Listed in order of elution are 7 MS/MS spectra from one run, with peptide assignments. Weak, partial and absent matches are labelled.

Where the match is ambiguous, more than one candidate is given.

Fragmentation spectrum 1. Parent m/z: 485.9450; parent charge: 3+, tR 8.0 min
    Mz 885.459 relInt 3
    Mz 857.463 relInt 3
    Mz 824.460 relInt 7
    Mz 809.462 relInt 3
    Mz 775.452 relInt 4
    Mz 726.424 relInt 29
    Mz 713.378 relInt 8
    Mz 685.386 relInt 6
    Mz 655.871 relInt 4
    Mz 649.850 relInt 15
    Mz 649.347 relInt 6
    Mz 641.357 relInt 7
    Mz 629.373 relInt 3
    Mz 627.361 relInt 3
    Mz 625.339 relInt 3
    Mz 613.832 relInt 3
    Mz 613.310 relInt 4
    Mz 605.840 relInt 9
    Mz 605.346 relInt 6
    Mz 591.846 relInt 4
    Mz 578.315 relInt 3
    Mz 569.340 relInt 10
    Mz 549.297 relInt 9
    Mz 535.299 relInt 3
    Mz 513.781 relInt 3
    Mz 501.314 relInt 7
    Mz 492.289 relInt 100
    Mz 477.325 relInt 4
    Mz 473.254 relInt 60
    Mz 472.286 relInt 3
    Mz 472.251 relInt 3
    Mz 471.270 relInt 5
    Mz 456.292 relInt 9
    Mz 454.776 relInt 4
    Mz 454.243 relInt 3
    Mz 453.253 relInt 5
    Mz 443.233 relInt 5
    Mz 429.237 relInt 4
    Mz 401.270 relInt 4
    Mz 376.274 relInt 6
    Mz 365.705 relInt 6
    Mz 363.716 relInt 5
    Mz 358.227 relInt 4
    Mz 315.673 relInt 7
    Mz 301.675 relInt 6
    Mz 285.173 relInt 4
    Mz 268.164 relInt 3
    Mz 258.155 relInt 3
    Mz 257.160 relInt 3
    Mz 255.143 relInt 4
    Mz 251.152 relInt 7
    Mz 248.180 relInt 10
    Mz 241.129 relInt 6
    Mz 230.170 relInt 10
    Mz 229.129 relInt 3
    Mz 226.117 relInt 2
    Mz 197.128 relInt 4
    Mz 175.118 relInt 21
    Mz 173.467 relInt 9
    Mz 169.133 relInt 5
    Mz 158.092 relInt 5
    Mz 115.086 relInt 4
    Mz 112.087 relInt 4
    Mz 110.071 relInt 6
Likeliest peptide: (tmt)-AGDTRPQAAIAR, probability 99%
PTMs: a TMT 6/10/11-plex tag on the N-terminus
Molecular formula: C58[13C]4H107N20[15N]O19
Calculated monoisotopic mass: 1454.8157 Da
Intensity explained: 59%
Precursor neutral mass: 1454.813 Da
Annotation: 175.118 [y1] | 501.314 [y5] | 629.373 [y6] | 726.424 [y7] | 363.716 [y7(2+)] | 492.289 [y9(2+)] | 578.315 [y11(2+)] | 358.227 [b2] | 473.254 [b3] | 365.705 [b5(2+)] | 513.781 [b8(2+)] | 549.297 [b9(2+)] | 605.840 [b10(2+)] | 641.357 [b11(2+)] | 158.092 [y1-NH3] | 229.129 [y2-NH3] | 713.378 [b5-NH3] | 226.117 [int PQ] | 258.155 [int TR] | 453.253 [int RPQA] | 112.087 [immonium R-NH3] | 230.170 [cleaved tag]

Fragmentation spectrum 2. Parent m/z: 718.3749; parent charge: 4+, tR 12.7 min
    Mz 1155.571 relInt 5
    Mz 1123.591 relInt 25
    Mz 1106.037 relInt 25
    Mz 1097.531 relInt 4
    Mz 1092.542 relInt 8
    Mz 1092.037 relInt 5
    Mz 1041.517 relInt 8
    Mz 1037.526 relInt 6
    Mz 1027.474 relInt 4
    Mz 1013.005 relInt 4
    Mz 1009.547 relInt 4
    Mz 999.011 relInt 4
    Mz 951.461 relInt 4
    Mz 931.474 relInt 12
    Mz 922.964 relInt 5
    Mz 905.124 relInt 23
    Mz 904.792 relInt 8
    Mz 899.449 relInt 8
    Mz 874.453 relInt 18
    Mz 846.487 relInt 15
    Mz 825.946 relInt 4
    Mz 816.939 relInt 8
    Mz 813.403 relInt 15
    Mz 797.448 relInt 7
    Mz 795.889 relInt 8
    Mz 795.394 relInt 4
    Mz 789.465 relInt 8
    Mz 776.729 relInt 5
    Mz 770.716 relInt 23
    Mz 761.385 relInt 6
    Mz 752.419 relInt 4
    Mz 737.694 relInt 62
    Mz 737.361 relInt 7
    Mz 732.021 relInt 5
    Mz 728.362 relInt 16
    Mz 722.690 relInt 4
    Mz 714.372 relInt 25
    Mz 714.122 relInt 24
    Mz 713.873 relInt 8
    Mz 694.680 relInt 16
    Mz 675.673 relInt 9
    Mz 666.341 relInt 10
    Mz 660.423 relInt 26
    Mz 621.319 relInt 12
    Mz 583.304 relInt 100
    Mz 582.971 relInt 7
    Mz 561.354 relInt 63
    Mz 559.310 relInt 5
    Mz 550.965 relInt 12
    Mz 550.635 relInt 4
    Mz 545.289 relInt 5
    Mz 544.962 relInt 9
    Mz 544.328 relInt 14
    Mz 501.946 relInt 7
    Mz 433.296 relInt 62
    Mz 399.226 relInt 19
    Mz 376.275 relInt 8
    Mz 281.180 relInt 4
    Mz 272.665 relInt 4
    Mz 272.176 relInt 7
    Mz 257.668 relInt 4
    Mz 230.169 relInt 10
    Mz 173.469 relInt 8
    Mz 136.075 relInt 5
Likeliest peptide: (tmt)-AGRPADYK(tmt)GEEN(deam)NYGEVQGK(tmt), probability 95%
PTMs: a TMT 6/10/11-plex tag on the N-terminus, a TMT 6/10/11-plex tag on K8, deamidation on N12 and a TMT 6/10/11-plex tag on K20
Molecular formula: C116[13C]12H199N30[15N]3O41
Calculated monoisotopic mass: 2869.4815 Da
Intensity explained: 79%
Precursor neutral mass: 2869.470 Da
Annotation: 376.275 [y1] | 433.296 [y2] | 561.354 [y3] | 281.180 [y3(2+)] | 660.423 [y4] | 789.465 [y5] | 846.487 [y6] | 1009.547 [y7] | 1123.591 [y8] | 1037.526 [y14(2+)] | 257.668 [b3(2+)] | 797.448 [b6] | 399.226 [b6(2+)] | 752.419 [b10(2+)] | 501.946 [b10(3+)] | 816.939 [b11(2+)] | 544.962 [b11(3+)] | 874.453 [b12(2+)] | 583.304 [b12(3+)] | 931.474 [b13(2+)] | 621.319 [b13(3+)] | 1013.005 [b14(2+)] | 675.673 [b14(3+)] | 1041.517 [b15(2+)] | 694.680 [b15(3+)] | 1106.037 [b16(2+)] | 737.694 [b16(3+)] | 1155.571 [b17(2+)] | 770.716 [b17(3+)] | 813.403 [b18(3+)] | 544.328 [y3-NH3] | 272.665 [y3-NH3(2+)] | 922.964 [b13-NH3(2+)] | 1097.531 [b16-NH3(2+)] | 713.873 [prec-H2O(4+)] | 714.122 [prec-NH3(4+)] | 136.075 [immonium Y] | 230.169 [cleaved tag] | 714.372 [prec-NH3(4+) M+1]

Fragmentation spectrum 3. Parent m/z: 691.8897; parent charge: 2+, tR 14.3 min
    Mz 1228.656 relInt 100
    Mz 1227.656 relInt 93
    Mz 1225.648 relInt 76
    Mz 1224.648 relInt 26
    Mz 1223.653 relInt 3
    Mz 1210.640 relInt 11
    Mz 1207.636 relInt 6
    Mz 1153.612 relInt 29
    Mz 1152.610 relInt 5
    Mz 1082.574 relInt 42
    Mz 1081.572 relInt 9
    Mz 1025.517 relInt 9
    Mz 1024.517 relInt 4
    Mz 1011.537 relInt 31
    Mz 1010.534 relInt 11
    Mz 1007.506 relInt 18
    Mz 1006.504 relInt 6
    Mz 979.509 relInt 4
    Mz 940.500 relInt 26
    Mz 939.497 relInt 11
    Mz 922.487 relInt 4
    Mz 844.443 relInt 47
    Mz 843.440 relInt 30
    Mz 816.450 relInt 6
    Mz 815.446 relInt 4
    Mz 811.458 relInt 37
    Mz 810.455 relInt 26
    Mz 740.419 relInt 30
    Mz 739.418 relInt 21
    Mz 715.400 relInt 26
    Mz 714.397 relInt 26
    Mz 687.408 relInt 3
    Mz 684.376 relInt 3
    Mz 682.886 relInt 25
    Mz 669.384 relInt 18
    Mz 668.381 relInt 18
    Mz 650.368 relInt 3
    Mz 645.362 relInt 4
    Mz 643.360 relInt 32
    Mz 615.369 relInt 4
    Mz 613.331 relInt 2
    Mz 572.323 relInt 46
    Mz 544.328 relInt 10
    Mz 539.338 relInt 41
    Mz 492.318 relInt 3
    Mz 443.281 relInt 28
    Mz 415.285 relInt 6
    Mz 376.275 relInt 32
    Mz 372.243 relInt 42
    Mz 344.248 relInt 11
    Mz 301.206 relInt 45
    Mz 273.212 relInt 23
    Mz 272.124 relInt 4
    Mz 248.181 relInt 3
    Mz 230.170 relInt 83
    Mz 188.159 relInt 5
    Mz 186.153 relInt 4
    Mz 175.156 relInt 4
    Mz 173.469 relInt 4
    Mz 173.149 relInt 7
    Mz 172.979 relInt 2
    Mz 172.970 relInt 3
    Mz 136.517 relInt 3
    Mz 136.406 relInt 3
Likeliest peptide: (tmt)-AAAEAAEYK(tmt) as its M+1 isotope, probability 99%
PTMs: a TMT 6/10/11-plex tag on the N-terminus and a TMT 6/10/11-plex tag on K9
Molecular formula: C56[13C]8H102N12[15N]2O19
Calculated monoisotopic mass: 1380.7655 Da
Intensity explained: 66%
Precursor neutral mass: 1381.765 Da (M+1 peak)
Annotation: 376.275 [y1] | 539.338 [y2] | 668.381 [y3] | 739.418 [y4] | 810.455 [y5] | 939.497 [y6] | 1010.534 [y7] | 1081.572 [y8] | 301.206 [b1] | 372.243 [b2] | 443.281 [b3] | 572.323 [b4] | 643.360 [b5] | 714.397 [b6] | 843.440 [b7] | 1006.504 [b8] | 650.368 [y3-H2O] | 273.212 [a1] | 344.248 [a2] | 415.285 [a3] | 544.328 [a4] | 615.369 [a5] | 815.446 [a7] | 272.124 [int AAE] | 230.170 [cleaved tag] | 669.384 [y3 M+1] | 715.400 [b6 M+1] | 740.419 [y4 M+1] | 811.458 [y5 M+1] | 816.450 [a7 M+1] | 844.443 [b7 M+1] | 940.500 [y6 M+1] | 1007.506 [b8 M+1] | 1011.537 [y7 M+1] | 1082.574 [y8 M+1]

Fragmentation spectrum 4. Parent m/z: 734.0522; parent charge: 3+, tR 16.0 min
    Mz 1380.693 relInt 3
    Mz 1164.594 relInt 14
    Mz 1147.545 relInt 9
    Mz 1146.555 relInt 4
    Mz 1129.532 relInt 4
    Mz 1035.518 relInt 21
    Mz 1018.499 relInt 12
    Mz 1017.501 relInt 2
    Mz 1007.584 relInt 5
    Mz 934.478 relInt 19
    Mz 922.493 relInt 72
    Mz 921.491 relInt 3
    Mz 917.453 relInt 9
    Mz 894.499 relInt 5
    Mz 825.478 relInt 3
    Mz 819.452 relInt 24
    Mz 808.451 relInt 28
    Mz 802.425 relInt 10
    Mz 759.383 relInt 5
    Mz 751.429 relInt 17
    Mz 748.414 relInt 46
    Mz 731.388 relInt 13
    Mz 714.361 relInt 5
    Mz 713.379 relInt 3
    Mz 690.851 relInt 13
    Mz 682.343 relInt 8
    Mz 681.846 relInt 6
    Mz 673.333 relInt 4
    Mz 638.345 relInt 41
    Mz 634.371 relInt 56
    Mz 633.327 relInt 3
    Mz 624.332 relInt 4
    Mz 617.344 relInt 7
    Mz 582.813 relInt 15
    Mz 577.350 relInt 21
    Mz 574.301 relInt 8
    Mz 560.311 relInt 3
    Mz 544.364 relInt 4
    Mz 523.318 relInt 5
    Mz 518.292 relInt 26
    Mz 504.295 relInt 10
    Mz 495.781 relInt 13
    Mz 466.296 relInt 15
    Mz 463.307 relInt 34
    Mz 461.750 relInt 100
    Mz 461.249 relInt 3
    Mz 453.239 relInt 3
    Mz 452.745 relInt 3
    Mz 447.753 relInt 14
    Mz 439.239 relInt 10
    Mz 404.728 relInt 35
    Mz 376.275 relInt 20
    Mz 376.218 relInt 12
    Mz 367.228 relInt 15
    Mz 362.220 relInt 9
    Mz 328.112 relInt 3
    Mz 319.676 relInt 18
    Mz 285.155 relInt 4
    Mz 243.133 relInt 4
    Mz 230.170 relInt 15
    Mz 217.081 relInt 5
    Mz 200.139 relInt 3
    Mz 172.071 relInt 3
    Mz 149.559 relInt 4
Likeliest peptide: (tmt)-HVGDLGNIETDANGNSK(tmt) as its M+1 isotope, probability 99%
PTMs: a TMT 6/10/11-plex tag on the N-terminus and a TMT 6/10/11-plex tag on K17
Molecular formula: C86[13C]8H153N25[15N]2O33
Calculated monoisotopic mass: 2198.1333 Da
Intensity explained: 86%
Precursor neutral mass: 2199.135 Da (M+1 peak)
Annotation: 376.275 [y1] | 463.307 [y2] | 577.350 [y3] | 634.371 [y4] | 748.414 [y5] | 819.452 [y6] | 934.478 [y7] | 1035.518 [y8] | 367.228 [b1] | 466.296 [b2] | 523.318 [b3] | 638.345 [b4] | 319.676 [b4(2+)] | 751.429 [b5] | 376.218 [b5(2+)] | 808.451 [b6] | 404.728 [b6(2+)] | 922.493 [b7] | 461.750 [b7(2+)] | 518.292 [b8(2+)] | 582.813 [b9(2+)] | 1380.693 [b11] | 690.851 [b11(2+)] | 617.344 [y4-NH3] | 731.388 [y5-NH3] | 802.425 [y6-NH3] | 917.453 [y7-NH3] | 1018.499 [y8-NH3] | 1146.555 [y9-H2O] | 1147.545 [y9-NH3] | 452.745 [b7-H2O(2+)] | 453.239 [b7-NH3(2+)] | 574.301 [b9-NH3(2+)] | 624.332 [b10-H2O(2+)] | 681.846 [b11-H2O(2+)] | 682.343 [b11-NH3(2+)] | 894.499 [a7] | 172.071 [int GN] | 217.081 [int TD] | 243.133 [int IE] | 285.155 [int LGN] | 230.170 [cleaved tag]

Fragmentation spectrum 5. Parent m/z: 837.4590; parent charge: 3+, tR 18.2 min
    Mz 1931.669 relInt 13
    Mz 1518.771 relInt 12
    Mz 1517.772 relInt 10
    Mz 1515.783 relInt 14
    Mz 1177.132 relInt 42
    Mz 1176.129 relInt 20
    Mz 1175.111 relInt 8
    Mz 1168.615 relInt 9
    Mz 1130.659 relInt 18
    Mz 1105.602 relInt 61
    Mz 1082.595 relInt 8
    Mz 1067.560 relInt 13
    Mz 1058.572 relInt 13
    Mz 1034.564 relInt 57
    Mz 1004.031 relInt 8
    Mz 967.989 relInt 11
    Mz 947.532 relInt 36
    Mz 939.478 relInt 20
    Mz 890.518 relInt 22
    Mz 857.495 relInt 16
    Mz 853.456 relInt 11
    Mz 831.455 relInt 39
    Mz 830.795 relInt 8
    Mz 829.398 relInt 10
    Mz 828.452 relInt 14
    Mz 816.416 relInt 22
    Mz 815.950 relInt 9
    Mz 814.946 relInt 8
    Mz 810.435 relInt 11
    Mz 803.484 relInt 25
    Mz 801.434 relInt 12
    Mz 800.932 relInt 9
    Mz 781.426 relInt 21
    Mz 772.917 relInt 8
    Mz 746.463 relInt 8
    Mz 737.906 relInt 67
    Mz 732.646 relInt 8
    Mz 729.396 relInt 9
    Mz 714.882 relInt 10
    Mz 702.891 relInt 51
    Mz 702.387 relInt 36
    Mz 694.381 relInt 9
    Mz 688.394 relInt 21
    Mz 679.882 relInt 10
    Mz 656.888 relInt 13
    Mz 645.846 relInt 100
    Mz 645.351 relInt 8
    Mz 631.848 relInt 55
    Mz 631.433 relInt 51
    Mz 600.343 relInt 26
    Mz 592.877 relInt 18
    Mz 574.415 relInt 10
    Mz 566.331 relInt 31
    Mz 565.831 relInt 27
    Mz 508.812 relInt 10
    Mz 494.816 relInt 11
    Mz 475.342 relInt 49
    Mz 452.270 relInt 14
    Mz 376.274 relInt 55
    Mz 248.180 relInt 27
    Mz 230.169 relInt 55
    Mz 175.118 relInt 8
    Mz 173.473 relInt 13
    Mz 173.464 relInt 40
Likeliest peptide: (tmt)-DK(tmt)NSLNC(cam)IASGSGDGVVK(tmt) as its M+2 isotope, probability 99%
PTMs: a TMT 6/10/11-plex tag on the N-terminus, a TMT 6/10/11-plex tag on K2, carbamidomethylation on C7 and a TMT 6/10/11-plex tag on K18
Molecular formula: C97[13C]12H185N26[15N]3O35S
Calculated monoisotopic mass: 2507.3622 Da
Intensity explained: 61%
Precursor neutral mass: 2509.355 Da (M+2 peak)
Annotation: 376.274 [y1] | 475.342 [y2] | 574.415 [y3] | 631.433 [y4] | 746.463 [y5] | 803.484 [y6] | 890.518 [y7] | 947.532 [y8] | 1034.564 [y9] | 1105.602 [y10] | 1082.595 [y17(2+)] | 452.270 [b4(2+)] | 508.812 [b5(2+)] | 1130.659 [b6] | 565.831 [b6(2+)] | 645.846 [b7(2+)] | 702.387 [b8(2+)] | 737.906 [b9(2+)] | 781.426 [b10(2+)] | 853.456 [b12(2+)] | 939.478 [b14(2+)] | 967.989 [b15(2+)] | 729.396 [b9-NH3(2+)] | 772.917 [b10-NH3(2+)] | 800.932 [b11-H2O(2+)] | 801.434 [b11-NH3(2+)] | 830.795 [prec-H2O(3+)] | 230.169 [cleaved tag] | 566.331 [b6(2+) M+1] | 702.891 [b8(2+) M+1]

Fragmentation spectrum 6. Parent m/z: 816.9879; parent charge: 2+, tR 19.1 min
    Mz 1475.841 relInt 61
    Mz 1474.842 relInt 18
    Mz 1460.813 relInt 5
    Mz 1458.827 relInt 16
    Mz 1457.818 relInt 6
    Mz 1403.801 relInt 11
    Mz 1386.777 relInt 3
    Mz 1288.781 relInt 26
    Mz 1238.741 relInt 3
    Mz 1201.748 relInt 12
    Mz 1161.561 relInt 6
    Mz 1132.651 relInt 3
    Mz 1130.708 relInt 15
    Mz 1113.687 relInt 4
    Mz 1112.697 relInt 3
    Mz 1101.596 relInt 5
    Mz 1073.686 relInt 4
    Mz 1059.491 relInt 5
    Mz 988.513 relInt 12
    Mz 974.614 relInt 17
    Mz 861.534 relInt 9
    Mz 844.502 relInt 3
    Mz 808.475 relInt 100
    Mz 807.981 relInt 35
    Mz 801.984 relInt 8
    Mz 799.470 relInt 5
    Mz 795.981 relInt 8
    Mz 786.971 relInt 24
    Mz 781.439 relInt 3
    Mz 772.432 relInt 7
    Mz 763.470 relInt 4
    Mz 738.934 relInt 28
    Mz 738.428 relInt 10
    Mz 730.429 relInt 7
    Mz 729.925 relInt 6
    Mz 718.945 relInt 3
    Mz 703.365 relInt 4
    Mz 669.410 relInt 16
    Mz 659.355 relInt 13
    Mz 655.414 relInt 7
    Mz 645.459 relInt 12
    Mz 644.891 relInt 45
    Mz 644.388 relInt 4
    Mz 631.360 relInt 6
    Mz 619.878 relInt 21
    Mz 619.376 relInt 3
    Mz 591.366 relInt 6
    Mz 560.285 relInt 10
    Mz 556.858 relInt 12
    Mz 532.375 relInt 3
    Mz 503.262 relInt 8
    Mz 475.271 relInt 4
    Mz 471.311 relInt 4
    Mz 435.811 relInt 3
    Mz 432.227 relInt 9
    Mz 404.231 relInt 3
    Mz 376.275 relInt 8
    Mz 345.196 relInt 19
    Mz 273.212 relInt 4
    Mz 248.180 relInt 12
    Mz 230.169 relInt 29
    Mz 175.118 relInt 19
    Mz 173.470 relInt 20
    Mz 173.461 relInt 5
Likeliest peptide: (tmt)-N(deam)SAGVLSEIK(tmt)R, probability 99%
PTMs: a TMT 6/10/11-plex tag on the N-terminus, deamidation on N1 and a TMT 6/10/11-plex tag on K10
Molecular formula: C65[13C]8H127N17[15N]2O22
Calculated monoisotopic mass: 1631.9612 Da
Intensity explained: 57%
Precursor neutral mass: 1631.961 Da
Annotation: 175.118 [y1] | 532.375 [y2] | 645.459 [y3] | 861.534 [y5] | 974.614 [y6] | 1073.686 [y7] | 1130.708 [y8] | 1201.748 [y9] | 1288.781 [y10] | 644.891 [y10(2+)] | 345.196 [b1] | 432.227 [b2] | 503.262 [b3] | 560.285 [b4] | 659.355 [b5] | 772.432 [b6] | 988.513 [b8] | 1101.596 [b9] | 729.925 [b10(2+)] | 844.502 [y5-NH3] | 1112.697 [y8-H2O] | 1113.687 [y8-NH3] | 556.858 [y8-H2O(2+)] | 404.231 [a2] | 475.271 [a3] | 631.360 [a5] | 807.981 [prec-H2O(2+)] | 808.475 [prec-NH3(2+)] | 230.169 [cleaved tag] | 730.429 [b10(2+) M+1]

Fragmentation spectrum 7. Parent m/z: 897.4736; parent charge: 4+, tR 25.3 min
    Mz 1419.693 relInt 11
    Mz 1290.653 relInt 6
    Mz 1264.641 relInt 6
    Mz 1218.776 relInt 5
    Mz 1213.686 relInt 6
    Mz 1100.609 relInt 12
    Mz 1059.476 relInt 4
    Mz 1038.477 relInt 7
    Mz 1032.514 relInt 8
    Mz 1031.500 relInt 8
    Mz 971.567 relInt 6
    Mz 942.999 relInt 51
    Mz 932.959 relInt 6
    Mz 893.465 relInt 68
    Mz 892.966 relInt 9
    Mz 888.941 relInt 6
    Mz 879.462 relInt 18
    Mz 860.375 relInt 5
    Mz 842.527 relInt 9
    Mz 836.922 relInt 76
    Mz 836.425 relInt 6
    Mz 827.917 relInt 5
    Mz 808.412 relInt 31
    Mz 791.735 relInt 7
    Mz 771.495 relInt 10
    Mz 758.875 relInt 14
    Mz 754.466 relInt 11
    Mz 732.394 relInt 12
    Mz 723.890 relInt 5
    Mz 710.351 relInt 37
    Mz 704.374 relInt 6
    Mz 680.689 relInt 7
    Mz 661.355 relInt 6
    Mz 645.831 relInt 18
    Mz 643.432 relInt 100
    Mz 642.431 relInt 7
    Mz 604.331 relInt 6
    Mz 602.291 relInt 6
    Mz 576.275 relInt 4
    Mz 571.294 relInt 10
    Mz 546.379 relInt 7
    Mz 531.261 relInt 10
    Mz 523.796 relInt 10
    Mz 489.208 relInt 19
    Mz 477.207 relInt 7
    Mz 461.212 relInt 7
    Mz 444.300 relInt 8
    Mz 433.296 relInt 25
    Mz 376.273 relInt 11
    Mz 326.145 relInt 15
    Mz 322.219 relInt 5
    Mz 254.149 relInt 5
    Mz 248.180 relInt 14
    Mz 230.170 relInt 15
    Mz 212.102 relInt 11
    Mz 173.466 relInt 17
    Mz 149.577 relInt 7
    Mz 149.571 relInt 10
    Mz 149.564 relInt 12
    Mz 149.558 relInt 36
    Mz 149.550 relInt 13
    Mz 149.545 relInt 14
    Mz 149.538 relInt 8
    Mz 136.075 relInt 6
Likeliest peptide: (tmt)-K(tmt)ASADDEDEPVGLVPNNYIEEAQPIGK(tmt) as its M+1 isotope, probability 40%; (tmt)-K(tmt)ASADDEDEPVGLVPNN(deam)YIEEAQPIGK(tmt), probability 30%; (tmt)-K(tmt)ASADDEDEPVGLVPN(deam)NYIEEAQPIGK(tmt), probability 25%
Either deamidation, or the instrument picked a heavier isotope.
Precursor neutral mass: 3585.865 Da (M+1 peak)
Annotation, taking the likeliest candidate: 376.273 [y1] | 433.296 [y2] | 546.379 [y3] | 643.432 [y4] | 322.219 [y4(2+)] | 771.495 [y5] | 842.527 [y6] | 971.567 [y7] | 1100.609 [y8] | 1213.686 [y9] | 523.796 [b6(2+)] | 1290.653 [b8] | 645.831 [b8(2+)] | 1419.693 [b9] | 710.351 [b9(2+)] | 758.875 [b10(2+)] | 808.412 [b11(2+)] | 836.922 [b12(2+)] | 893.465 [b13(2+)] | 942.999 [b14(2+)] | 754.466 [y5-NH3] | 827.917 [b12-H2O(2+)] | 892.966 [prec-NH3(4+)] | 212.102 [int PN] | 254.149 [int PVG] | 326.145 [int PNN] | 489.208 [int PNNY] | 602.291 [int PNNYI] | 136.075 [immonium Y] | 230.170 [cleaved tag]

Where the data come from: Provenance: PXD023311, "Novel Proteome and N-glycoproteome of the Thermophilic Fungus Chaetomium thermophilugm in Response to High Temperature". Sample from Thermochaetoides thermophila. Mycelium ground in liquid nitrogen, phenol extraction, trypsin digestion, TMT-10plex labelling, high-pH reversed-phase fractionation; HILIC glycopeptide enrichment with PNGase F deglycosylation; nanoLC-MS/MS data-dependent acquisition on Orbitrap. Recorded for this sample: strain: CGMCC 3.17990; material: mycelium; medium: CCM medium; time: 3 days growth; temperature: 30, 50 and 55 °C mixed in one TMT set; fraction: 8. Protease used: trypsin. Instrument: Q Exactive Plus, HCD.